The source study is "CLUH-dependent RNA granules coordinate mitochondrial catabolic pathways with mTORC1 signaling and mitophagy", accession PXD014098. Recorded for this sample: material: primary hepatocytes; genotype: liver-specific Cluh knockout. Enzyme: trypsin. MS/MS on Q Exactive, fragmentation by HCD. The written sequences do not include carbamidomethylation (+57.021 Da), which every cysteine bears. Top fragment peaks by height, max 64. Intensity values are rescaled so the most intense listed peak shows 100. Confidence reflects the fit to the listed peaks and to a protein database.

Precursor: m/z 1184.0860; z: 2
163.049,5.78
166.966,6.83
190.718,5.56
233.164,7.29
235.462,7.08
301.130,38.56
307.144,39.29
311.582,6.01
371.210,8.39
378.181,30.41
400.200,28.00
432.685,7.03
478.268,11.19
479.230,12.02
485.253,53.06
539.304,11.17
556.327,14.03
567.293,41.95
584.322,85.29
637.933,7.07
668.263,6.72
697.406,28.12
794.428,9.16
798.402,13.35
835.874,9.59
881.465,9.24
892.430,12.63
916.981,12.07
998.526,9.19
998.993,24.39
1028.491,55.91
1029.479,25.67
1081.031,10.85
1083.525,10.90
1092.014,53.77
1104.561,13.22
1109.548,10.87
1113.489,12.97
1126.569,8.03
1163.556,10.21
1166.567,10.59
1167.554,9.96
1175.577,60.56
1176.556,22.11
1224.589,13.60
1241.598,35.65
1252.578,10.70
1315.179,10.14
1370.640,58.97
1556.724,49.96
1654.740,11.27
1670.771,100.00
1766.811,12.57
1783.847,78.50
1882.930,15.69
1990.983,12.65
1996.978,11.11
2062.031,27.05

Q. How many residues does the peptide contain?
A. 19 amino acid residues.

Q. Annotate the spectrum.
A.
* 1670.771 = y13
* 584.322 = b5
* 1783.847 = y14
* 1175.577 = parent-NH3++
* 1370.640 = y11
* 1028.491 = y8
* 1092.014 = y17++
* 485.253 = b4
* 1556.724 = y12
* 567.293 = b5-NH3
* 307.144 = y2
* 301.130 = int(WN)
* 1241.598 = y10
* 378.181 = y3
* 697.406 = b6
* 400.200 = int(WNV)
* 998.993 = y16++
* 1882.930 = y15
* 556.327 = a5
* 1224.589 = y10-NH3
* 798.402 = y6
* 892.430 = y14++
* 1766.811 = y14-NH3
* 479.230 = y4
* 1996.978 = y16
* 1083.525 = y17-NH3++
* 1109.548 = b9-NH3
* 835.874 = y13++
* 794.428 = b7-NH3
* 371.210 = b3
* 1126.569 = b9

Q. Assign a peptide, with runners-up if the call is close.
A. AIWNVINWENVTERYTACK [99%]

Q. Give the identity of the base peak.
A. Identity of m/z 1670.771: y13 - the last 13 residues (NWENVTERYTACK), charge 1+.

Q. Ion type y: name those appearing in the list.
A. y2, y3, y4, y6, y8, y10, y11, y12, y13, y14, y15, y16 and y17.